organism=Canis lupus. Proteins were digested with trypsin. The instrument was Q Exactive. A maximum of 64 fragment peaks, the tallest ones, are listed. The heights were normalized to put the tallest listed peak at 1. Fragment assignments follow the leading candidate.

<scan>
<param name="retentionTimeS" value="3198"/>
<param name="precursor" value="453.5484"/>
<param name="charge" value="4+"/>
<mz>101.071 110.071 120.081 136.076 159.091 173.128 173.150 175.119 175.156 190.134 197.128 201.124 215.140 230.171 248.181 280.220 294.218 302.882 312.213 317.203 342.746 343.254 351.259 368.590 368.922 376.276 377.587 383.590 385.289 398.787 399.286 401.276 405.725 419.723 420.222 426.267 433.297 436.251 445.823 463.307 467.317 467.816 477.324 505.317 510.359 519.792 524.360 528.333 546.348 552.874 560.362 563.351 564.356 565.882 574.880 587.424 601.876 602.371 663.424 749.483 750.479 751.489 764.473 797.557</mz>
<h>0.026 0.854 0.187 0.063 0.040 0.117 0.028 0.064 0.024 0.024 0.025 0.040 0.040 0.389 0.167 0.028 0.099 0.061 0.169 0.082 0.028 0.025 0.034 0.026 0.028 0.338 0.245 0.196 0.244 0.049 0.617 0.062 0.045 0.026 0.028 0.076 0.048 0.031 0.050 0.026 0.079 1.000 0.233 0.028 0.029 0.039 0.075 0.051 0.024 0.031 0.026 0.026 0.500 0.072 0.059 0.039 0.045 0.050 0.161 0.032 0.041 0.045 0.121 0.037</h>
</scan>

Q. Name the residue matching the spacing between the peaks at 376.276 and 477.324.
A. Gap of 101.048 observed, consistent with residue mass 101.048 for threonine (T).

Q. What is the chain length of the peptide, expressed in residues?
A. The peptide is 10 residues long.

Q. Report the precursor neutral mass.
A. Applying (m/z − 1.00728) × 4 yields 1810.164 Da.

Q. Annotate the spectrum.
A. 376.276 = y1 +K[TMT6plex], 477.324 = y2 +T, 564.356 = y3 +S, 663.424 = y4 +V, 764.473 = y5 +T, 587.424 = b1 +[TMT6plex]-K[TMT6plex], 294.218 = b1++, 342.746 = b2++ +P, 399.286 = b3++ +L, 467.816 = b4++ +H, 312.213 = b4+++, 524.360 = b5++ +I, 574.880 = b6++ +T, 383.590 = b6+++, 546.348 = y3-H2O, 565.882 = b6-H2O++, 173.128 = internal TV-CO, 197.128 = internal IT-H2O, 201.124 = internal TV, 215.140 = internal IT, 110.071 = H immonium, 230.171 = whole tag

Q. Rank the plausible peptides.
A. [TMT6plex]-K[TMT6plex]PLHITVSTK[TMT6plex]
Confidence: 0.99

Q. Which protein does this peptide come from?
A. Complement C3 (C3, A0A8C0NYP3), residues 466 to 475.

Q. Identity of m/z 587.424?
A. The annotation at m/z 587.424 is b1, which stands for the first residue (K), charge 1+.

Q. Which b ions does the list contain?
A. b1, b2, b3, b4, b5 and b6.

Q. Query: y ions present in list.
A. y1, y2, y3, y4 and y5.